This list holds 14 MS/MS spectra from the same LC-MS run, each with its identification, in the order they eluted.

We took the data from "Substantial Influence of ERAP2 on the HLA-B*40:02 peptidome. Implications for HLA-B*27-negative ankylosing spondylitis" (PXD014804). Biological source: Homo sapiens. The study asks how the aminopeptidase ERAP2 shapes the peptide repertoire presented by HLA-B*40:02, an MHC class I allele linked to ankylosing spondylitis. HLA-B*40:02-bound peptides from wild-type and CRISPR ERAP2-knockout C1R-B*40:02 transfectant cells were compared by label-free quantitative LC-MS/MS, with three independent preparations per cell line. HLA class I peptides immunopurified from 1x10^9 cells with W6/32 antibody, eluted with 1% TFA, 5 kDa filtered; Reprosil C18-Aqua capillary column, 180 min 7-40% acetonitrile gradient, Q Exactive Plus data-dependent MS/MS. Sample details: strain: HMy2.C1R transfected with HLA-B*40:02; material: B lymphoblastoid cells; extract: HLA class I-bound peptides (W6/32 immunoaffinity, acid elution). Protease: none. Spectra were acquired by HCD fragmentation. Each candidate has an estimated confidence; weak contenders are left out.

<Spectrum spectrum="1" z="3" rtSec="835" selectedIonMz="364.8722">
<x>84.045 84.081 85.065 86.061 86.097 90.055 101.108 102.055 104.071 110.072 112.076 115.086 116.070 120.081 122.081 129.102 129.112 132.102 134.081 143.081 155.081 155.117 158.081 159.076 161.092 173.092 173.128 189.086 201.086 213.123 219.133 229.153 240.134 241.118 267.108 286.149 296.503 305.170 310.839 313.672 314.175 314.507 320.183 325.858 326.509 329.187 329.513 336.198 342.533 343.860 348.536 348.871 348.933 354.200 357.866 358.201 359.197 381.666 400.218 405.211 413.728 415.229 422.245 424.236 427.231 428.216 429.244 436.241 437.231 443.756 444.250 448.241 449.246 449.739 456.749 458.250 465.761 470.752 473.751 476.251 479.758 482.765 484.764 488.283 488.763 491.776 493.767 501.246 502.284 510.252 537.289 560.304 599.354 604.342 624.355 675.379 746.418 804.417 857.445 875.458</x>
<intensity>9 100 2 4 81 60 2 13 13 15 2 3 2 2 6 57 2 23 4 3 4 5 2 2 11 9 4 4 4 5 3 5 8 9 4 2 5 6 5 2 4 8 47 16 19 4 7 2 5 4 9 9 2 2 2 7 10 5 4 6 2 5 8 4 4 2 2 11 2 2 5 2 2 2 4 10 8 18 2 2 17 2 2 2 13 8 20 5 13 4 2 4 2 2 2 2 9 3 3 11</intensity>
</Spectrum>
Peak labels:
immonium K-NH3: 84.081
y1: 90.055
b9-NH3²⁺: 493.767
immonium E: 102.055
b9²⁺: 502.284
y2: 161.092
precursor-NH3³⁺: 359.197
b8-NH3²⁺: 458.250
b2-NH3: 241.118
immonium E-H2O: 84.045
b2-H2O: 240.134
b7-H2O²⁺: 422.245
b3: 405.211
y6: 560.304
y2-H2O: 143.081
y9-H2O²⁺: 473.751
y9²⁺: 482.765
a1: 101.108
b5: 604.342
immonium F: 120.081
Possible sequences: {"KEFKAKEAAA": "99%"}

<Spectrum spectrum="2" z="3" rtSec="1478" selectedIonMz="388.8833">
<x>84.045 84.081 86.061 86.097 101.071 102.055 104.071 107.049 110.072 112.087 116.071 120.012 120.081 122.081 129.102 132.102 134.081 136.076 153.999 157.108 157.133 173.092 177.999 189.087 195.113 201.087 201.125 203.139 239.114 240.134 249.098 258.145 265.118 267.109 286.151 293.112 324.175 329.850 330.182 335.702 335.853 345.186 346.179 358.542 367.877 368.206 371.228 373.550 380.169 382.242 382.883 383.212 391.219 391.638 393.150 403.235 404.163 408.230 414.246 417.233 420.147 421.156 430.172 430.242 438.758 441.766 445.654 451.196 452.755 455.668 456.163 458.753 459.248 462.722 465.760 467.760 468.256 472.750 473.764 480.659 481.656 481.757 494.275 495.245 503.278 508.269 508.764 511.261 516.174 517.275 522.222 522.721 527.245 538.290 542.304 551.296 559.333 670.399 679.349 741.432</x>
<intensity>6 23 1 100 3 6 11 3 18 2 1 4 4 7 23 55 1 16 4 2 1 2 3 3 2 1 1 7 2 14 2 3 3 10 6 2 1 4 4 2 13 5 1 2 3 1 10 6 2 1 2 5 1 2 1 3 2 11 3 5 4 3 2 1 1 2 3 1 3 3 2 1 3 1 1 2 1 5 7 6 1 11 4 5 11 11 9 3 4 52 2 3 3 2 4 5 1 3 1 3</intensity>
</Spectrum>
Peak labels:
immonium L/I: 86.097
y1: 132.102
b8²⁺: 517.275
immonium K-NH3: 84.081
immonium Y: 136.076
int(EK-H2O): 240.134
b6-H2O²⁺: 408.230
b8-H2O²⁺: 508.269
b7²⁺: 481.757
b8-NH3²⁺: 508.764
y2: 203.139
immonium E-H2O: 84.045
immonium E: 102.055
b2: 286.151
b6²⁺: 417.233
b7-H2O²⁺: 472.750
precursor-NH3³⁺: 383.212
y4: 495.245
b4: 542.304
b3: 414.246
immonium Q: 101.071
int(YE-CO): 265.118
int(EK): 258.145
b5: 670.399
int(EA-CO): 173.092
int(YE): 293.112
precursor-H2O³⁺: 382.883
b5²⁺: 335.702
immonium R-NH3: 112.087
int(EA): 201.087
Possible sequences: {"REKQKYEAL": "99%"}

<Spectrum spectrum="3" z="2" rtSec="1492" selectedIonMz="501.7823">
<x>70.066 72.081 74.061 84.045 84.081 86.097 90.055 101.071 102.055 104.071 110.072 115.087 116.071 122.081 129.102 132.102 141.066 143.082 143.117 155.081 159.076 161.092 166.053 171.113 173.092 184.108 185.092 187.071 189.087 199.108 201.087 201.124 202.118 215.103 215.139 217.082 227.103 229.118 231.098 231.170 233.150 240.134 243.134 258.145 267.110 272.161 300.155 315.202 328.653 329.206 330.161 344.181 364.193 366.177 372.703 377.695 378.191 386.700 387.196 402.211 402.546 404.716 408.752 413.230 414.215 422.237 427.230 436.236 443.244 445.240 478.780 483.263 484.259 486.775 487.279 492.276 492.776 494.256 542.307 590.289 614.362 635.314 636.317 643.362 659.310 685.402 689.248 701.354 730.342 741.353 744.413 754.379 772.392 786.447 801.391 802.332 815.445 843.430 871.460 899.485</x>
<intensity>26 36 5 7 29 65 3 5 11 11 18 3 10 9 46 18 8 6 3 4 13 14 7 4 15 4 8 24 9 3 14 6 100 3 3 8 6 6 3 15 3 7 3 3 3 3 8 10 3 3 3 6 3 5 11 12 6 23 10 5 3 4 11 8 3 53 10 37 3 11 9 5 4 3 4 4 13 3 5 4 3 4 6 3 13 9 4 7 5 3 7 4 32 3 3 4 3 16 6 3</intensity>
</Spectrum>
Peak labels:
immonium L/I: 86.097
b8²⁺: 436.236
immonium V: 72.081
b7: 772.392
immonium K-NH3: 84.081
b2: 187.071
b7²⁺: 386.700
y1: 132.102
y2: 231.170
a2: 159.076
precursor-H2O²⁺: 492.776
b7-H2O²⁺: 377.695
immonium E: 102.055
y7²⁺: 408.752
b8-H2O²⁺: 427.230
immonium E-H2O: 84.045
b7-NH3²⁺: 378.191
b8: 871.460
b5: 542.307
immonium T: 74.061
b7-H2O: 754.379
b6: 643.362
b4: 414.215
y4-H2O: 443.244
Possible sequences: {"GEARKTEVL": "98%"}

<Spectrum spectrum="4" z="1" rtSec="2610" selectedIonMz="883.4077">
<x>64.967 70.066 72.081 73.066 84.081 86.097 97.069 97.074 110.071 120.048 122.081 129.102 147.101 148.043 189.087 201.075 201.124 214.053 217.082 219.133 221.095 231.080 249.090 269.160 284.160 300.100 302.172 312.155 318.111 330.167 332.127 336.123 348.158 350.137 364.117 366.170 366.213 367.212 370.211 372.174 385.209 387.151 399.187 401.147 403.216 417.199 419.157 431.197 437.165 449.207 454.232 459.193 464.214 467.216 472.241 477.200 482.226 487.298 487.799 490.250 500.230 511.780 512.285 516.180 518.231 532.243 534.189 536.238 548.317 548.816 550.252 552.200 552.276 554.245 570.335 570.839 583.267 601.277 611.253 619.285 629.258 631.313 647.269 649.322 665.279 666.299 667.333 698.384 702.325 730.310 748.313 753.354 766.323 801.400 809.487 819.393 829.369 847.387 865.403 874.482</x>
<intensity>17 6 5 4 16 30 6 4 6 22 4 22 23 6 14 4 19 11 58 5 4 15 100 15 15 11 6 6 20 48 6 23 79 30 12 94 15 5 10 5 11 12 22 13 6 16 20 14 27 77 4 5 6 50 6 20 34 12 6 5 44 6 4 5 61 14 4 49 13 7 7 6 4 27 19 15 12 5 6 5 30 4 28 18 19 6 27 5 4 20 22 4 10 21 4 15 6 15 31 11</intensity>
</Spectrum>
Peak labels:
y3: 366.170
y3-H2O: 348.158
y4-H2O: 449.207
b2: 217.082
y4: 467.216
y5-H2O: 536.238
b3: 330.167
b5-H2O: 500.230
precursor-H2O: 865.403
int(TM[Oxidation]T): 350.137
immonium L/I: 86.097
b6-H2O: 647.269
y5: 554.245
y6: 667.333
int(STM[Oxidation]): 336.123
b4-H2O: 399.187
b7-H2O: 748.313
int(STM[Oxidation]-H2O): 318.111
b6: 665.279
y2-H2O: 201.124
y6-H2O: 649.322
b4: 417.199
a2: 189.087
b7: 766.323
y4-CH4SO: 403.216
int(TM[Oxidation]T-H2O): 332.127
a3: 302.172
y2: 219.133
y5-CH4SO: 490.250
immonium V: 72.081
b7-CH4SO: 702.325
Possible sequences: {"SELSTM[Oxidation]TV": "99%"}

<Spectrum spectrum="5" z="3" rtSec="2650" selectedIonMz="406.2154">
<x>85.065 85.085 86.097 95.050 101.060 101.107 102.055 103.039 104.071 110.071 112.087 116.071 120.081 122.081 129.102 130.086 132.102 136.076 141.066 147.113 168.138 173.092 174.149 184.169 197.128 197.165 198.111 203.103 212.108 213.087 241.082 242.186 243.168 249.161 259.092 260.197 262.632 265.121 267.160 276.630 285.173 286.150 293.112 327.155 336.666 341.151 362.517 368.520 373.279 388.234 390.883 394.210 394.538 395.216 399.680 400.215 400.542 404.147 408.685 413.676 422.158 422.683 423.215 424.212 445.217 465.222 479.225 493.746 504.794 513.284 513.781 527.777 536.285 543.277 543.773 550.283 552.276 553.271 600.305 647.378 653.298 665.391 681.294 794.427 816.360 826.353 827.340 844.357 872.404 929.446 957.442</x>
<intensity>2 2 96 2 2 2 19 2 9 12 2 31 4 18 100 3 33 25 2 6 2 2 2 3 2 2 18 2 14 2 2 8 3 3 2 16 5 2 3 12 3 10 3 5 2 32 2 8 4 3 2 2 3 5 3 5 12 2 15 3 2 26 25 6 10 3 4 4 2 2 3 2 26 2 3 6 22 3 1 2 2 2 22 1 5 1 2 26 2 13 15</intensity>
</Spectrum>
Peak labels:
immonium L/I: 86.097
y1: 132.102
b5²⁺: 341.151
b6: 844.357
b6²⁺: 422.683
immonium Y: 136.076
b5: 681.294
immonium E: 102.055
y2: 260.197
b7: 957.442
b3²⁺: 212.108
a7: 929.446
precursor-NH3³⁺: 400.542
immonium H: 110.071
b4²⁺: 276.630
b2: 286.150
y2-H2O: 242.186
a3: 395.216
a6: 816.360
precursor-H2O³⁺: 400.215
y3: 373.279
b7²⁺: 479.225
int(EY): 293.112
y2-NH3: 243.168
b6-H2O²⁺: 413.676
b3-H2O²⁺: 203.103
y5: 665.391
b8²⁺: 543.277
int(EE): 259.092
immonium R-NH3: 112.087
int(EE-H2O): 241.082
immonium K: 101.107
int(EEY): 422.158
int(EY-CO): 265.121
a5: 653.298
y5-H2O: 647.378
int(EEY-H2O): 404.147
b6-H2O: 826.353
y6: 794.427
Possible sequences: {"REHEEYLKL": "99%"}

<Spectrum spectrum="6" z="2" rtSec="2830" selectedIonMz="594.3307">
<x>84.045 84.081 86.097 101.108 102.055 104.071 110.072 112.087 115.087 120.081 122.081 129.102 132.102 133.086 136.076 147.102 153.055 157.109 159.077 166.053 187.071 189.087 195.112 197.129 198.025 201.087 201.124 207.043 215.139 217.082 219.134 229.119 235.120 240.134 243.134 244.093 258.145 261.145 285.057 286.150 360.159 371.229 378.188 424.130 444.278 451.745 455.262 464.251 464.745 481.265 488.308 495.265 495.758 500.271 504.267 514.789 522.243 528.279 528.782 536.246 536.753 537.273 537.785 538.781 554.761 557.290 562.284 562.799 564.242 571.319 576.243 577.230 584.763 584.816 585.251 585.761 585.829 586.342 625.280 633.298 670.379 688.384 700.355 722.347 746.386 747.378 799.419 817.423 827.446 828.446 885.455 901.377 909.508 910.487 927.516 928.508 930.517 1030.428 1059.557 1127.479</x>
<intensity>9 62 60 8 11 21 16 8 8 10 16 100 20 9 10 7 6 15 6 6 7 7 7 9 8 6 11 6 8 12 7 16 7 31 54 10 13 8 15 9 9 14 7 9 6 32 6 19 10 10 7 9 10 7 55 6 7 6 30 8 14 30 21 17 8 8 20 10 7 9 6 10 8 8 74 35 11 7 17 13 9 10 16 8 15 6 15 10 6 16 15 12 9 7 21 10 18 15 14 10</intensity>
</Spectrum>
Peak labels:
immonium K-NH3: 84.081
immonium L/I: 86.097
y2-H2O: 243.134
b2-H2O: 240.134
b9²⁺: 528.782
b8: 927.516
y1: 132.102
y8: 930.517
b7: 828.446
b6: 700.355
y7-H2O: 799.419
y9: 1059.557
b3: 371.229
b2: 258.145
immonium E: 102.055
y7: 817.423
y6: 688.384
b8-H2O: 909.508
immonium E-H2O: 84.045
y6-H2O: 670.379
y2: 261.145
a1: 101.108
b8-NH3: 910.487
b4: 500.271
y4: 488.308
Possible sequences: {"KEIEAEKVEL": "99%"}

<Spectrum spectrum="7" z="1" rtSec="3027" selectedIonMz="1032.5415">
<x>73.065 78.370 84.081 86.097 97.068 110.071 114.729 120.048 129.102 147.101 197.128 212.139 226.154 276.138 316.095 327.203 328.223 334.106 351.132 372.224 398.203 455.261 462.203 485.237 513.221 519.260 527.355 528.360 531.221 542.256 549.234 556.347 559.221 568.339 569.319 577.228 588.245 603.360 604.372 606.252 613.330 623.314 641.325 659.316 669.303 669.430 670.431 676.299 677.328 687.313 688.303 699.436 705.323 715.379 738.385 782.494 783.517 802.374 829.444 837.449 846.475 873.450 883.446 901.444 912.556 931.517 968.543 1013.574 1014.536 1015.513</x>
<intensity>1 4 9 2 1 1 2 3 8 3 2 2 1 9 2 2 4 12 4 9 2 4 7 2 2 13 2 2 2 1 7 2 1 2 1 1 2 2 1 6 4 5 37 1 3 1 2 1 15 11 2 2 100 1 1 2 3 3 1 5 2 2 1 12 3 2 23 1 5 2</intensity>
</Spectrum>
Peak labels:
b7: 705.323
b7-CH4SO: 641.325
precursor-CH4SO: 968.543
a7: 677.328
b9: 901.444
b3: 334.106
b7-H2O: 687.313
immonium K-NH3: 84.081
int(M[Oxidation]K): 276.138
int(KSGV): 372.224
b4: 462.203
b5: 549.234
b6: 606.252
b9-CH4SO: 837.449
precursor-H2O: 1014.536
y3: 328.223
b8: 802.374
b5-H2O: 531.221
b7-NH3: 688.303
b4-CH4SO: 398.203
b5-CH4SO: 485.237
y7: 699.436
precursor-NH3: 1015.513
b6-H2O: 588.245
int(VP): 197.128
y8: 846.475
immonium L/I: 86.097
a9: 873.450
y8-NH3: 829.444
b6-CH4SO: 542.256
Possible sequences: {"GEM[Oxidation]KSGVPVL": "99%"}

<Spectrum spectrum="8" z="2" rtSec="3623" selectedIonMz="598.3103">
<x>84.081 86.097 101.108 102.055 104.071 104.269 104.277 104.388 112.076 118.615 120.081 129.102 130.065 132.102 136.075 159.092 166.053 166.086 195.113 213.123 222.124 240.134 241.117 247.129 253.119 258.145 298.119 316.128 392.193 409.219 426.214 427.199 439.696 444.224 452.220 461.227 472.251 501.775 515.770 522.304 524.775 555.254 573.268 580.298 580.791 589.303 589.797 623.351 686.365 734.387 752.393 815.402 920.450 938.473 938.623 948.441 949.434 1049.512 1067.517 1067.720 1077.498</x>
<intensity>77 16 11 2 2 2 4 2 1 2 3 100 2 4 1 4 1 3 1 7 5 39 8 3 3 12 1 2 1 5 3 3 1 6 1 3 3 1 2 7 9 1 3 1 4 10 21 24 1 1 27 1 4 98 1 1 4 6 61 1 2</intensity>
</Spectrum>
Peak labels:
y7: 938.473
immonium K-NH3: 84.081
y8: 1067.517
b2-H2O: 240.134
y6: 752.393
y5: 623.351
precursor-NH3²⁺: 589.797
immonium L/I: 86.097
b2: 258.145
a1: 101.108
precursor-H2O²⁺: 589.303
b2-NH3: 241.117
y4: 522.304
y8-H2O: 1049.512
b3: 444.224
y3: 409.219
immonium W: 159.092
b4: 573.268
b3-NH3: 427.199
y1: 166.086
b7²⁺: 472.251
immonium F: 120.081
y2: 253.119
y7-NH3²⁺: 461.227
b3-H2O: 426.214
b8²⁺: 515.770
int(EW): 316.128
immonium E: 102.055
y3-NH3: 392.193
y6-H2O: 734.387
b4-H2O: 555.254
int(EW-H2O): 298.119
Possible sequences: {"KEWETIRSF": "99%"}

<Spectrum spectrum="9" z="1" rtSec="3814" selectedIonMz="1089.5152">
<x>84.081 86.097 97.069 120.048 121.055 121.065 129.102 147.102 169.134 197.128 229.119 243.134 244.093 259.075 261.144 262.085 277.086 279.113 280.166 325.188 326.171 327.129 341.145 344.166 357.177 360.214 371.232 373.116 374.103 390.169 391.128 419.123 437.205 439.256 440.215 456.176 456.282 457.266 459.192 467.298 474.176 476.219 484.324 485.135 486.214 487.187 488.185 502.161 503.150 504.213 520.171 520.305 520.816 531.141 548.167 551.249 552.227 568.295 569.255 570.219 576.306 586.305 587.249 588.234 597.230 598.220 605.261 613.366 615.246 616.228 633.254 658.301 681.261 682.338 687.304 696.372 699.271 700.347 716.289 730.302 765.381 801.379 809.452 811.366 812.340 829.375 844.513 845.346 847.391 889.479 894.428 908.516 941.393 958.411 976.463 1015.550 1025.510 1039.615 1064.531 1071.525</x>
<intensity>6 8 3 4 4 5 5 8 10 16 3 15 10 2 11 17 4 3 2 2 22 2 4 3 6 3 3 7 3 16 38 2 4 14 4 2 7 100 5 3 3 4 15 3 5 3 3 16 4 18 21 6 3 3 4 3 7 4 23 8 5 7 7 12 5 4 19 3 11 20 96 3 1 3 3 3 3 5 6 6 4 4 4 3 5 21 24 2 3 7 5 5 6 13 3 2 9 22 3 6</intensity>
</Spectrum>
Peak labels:
b3-CH4SO: 326.171
y7-H2O: 829.375
b4: 504.213
b3: 390.169
b2: 243.134
b8: 958.411
precursor-CH4SO: 1025.510
immonium L/I: 86.097
y5: 586.305
b6: 716.289
b8-NH3: 941.393
y6: 700.347
y5-H2O: 568.295
a4: 476.219
b4-CH4SO: 440.215
y7: 847.391
y6-H2O: 682.338
b4-NH3: 487.187
b6-NH3: 699.271
b7: 845.346
Possible sequences: {"LEM[Oxidation]NDPELL": "85%", "none of these": "15%"}

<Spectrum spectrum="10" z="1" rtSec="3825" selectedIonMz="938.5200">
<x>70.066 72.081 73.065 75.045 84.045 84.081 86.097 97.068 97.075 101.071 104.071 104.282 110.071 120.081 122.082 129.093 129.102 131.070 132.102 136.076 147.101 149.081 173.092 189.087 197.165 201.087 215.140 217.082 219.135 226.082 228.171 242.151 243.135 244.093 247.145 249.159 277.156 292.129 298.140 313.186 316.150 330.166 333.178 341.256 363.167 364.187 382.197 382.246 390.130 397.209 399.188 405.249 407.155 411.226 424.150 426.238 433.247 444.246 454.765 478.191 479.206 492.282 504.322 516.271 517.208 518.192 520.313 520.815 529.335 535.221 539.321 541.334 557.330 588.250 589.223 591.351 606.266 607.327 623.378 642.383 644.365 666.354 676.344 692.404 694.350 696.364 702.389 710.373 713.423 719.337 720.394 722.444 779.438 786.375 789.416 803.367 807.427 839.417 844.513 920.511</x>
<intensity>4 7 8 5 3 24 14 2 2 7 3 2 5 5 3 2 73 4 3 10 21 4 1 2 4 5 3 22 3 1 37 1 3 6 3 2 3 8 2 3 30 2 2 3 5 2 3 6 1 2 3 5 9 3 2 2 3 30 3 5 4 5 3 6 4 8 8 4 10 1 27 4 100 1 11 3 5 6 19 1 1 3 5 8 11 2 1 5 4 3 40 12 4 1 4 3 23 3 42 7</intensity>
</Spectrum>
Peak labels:
b5: 557.330
b6: 720.394
int(VK): 228.171
b4: 444.246
b3: 316.150
b5-H2O: 539.321
immonium K-NH3: 84.081
b7: 807.427
b2: 217.082
y5: 623.378
immonium L/I: 86.097
y6: 722.444
immonium Y: 136.076
a5: 529.335
immonium V: 72.081
precursor-H2O: 920.511
int(KIY): 405.249
int(KIYS): 492.282
b7-H2O: 789.416
y2: 219.135
int(IY): 277.156
int(VKI): 341.256
immonium E-H2O: 84.045
y1: 132.102
y3: 382.197
b4-H2O: 426.238
a2: 189.087
int(IY-CO): 249.159
y3-H2O: 364.187
b6-H2O: 702.389
Possible sequences: {"SEVKIYSL": "99%"}

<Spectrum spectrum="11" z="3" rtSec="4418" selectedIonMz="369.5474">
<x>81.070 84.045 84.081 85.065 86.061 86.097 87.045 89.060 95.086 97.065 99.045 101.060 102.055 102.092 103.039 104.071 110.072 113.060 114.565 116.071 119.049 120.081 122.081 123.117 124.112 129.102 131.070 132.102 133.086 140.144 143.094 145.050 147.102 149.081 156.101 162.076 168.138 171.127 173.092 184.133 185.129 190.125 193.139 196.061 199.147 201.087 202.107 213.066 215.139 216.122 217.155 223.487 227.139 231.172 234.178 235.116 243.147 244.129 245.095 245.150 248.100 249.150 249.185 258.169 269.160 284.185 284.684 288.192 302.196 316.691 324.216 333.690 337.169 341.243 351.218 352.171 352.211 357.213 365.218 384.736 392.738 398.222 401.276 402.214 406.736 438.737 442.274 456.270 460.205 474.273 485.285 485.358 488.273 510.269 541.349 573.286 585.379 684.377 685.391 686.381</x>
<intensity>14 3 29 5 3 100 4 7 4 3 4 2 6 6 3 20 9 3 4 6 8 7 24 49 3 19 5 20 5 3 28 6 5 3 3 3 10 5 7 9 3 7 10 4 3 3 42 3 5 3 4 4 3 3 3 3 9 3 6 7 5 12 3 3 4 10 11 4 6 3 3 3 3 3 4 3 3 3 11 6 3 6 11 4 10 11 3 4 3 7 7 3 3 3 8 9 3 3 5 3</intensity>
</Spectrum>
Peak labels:
immonium L/I: 86.097
immonium K-NH3: 84.081
y1: 132.102
b6²⁺: 365.218
b7²⁺: 438.737
immonium F: 120.081
b2: 244.129
b5²⁺: 316.691
b8²⁺: 488.273
y2: 231.172
Possible sequences: {"KDFKIPM[Oxidation]VL": "95%"}

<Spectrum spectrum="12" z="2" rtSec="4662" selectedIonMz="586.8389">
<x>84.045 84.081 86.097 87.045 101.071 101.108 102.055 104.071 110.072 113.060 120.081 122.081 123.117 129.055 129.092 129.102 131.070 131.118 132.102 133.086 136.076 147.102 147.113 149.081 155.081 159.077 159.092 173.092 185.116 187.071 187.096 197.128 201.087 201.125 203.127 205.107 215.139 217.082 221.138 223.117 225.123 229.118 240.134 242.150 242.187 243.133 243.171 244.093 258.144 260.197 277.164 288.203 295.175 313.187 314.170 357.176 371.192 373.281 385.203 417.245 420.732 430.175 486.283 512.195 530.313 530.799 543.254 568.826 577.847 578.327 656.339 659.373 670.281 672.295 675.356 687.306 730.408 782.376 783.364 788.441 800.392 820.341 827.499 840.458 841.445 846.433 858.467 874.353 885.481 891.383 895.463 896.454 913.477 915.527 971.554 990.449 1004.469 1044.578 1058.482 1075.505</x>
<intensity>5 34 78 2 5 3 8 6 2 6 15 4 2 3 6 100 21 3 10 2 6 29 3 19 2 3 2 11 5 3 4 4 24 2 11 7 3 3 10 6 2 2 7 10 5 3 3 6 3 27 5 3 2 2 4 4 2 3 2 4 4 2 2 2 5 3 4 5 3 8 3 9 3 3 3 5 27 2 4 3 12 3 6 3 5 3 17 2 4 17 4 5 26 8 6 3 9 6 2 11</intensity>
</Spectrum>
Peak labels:
immonium L/I: 86.097
immonium K-NH3: 84.081
y2: 260.197
b7: 913.477
b6: 800.392
y1: 132.102
immonium E: 102.055
y7: 915.527
precursor-NH3²⁺: 578.327
b2-H2O: 240.134
y8: 1044.578
b5: 687.306
b7-NH3: 896.454
immonium E-H2O: 84.045
y2-H2O: 242.187
b6-NH3: 783.364
int(NEL): 357.176
b7-H2O: 895.463
a7: 885.481
int(WNEL): 543.254
b5-NH3: 670.281
b2: 258.144
y2-NH3: 243.171
y3: 373.281
a1: 101.108
immonium W: 159.092
int(EWN): 430.175
b6-H2O: 782.376
Possible sequences: {"KEWNELIKL": "99%"}

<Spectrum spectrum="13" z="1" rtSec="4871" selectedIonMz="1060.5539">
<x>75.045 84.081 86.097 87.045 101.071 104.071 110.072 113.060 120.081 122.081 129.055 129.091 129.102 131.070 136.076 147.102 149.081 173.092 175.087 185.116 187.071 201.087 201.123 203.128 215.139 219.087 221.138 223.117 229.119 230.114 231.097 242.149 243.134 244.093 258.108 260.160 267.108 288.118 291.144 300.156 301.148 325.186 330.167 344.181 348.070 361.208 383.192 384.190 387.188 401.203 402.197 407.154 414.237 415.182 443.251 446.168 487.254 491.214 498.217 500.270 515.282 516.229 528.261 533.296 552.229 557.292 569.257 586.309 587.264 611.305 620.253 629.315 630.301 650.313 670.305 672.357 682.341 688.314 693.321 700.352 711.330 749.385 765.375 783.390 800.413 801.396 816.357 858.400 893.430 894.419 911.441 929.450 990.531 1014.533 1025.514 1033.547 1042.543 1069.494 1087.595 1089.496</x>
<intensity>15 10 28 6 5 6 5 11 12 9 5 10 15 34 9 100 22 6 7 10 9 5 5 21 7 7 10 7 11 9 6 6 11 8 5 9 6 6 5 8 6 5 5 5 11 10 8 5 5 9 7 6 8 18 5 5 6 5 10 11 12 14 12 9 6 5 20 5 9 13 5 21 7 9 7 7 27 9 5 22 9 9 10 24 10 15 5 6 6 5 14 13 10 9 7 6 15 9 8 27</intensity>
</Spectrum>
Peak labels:
immonium L/I: 86.097
b7-H2O: 682.341
b8-H2O: 783.390
b7: 700.352
b6: 629.315
b4: 415.182
b8: 801.396
precursor-H2O: 1042.543
b9-H2O: 911.441
b9: 929.450
b6-H2O: 611.305
b5: 528.261
y5-H2O: 515.282
a5: 500.270
y3: 361.208
y2: 260.160
b2: 187.071
int(DLTA): 401.203
y5: 533.296
y4-H2O: 414.237
b3: 300.156
a7: 672.357
int(TATQ): 402.197
int(ATQ): 301.148
y2-H2O: 242.149
int(DLT): 330.167
immonium Q: 101.071
int(LDLT): 443.251
a4: 387.188
Possible sequences: {"GELDLTATQL": "99%"}

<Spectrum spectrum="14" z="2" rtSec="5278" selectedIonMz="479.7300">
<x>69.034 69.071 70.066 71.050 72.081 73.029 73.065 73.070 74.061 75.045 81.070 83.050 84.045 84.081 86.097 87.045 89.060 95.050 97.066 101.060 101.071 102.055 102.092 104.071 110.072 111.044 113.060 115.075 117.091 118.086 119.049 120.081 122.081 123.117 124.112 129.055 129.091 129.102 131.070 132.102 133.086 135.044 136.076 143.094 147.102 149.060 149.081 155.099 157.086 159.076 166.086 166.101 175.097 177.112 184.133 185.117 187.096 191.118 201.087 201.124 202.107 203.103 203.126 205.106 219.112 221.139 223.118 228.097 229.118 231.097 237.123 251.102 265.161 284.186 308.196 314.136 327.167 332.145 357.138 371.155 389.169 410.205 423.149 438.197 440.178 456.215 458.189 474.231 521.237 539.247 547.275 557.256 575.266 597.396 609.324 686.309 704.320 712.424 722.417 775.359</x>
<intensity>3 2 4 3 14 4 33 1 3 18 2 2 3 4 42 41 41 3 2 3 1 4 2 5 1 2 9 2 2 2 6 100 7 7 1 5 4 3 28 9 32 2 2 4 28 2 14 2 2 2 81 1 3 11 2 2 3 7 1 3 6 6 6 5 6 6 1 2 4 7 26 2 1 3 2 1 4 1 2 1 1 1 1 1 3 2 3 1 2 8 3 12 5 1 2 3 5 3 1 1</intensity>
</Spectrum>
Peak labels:
immonium F: 120.081
y1: 166.086
y2: 237.123
immonium V: 72.081
b6-H2O: 557.256
b2: 231.097
y2-H2O: 219.112
a2: 203.103
b7-H2O: 704.320
b6: 575.266
immonium E: 102.055
b5-H2O: 458.189
a1: 74.061
immonium E-H2O: 84.045
a6: 547.275
b3: 332.145
b8-H2O: 775.359
b3-H2O: 314.136
b4: 389.169
b4-H2O: 371.155
Possible sequences: {"TETGSVFAF": "99%"}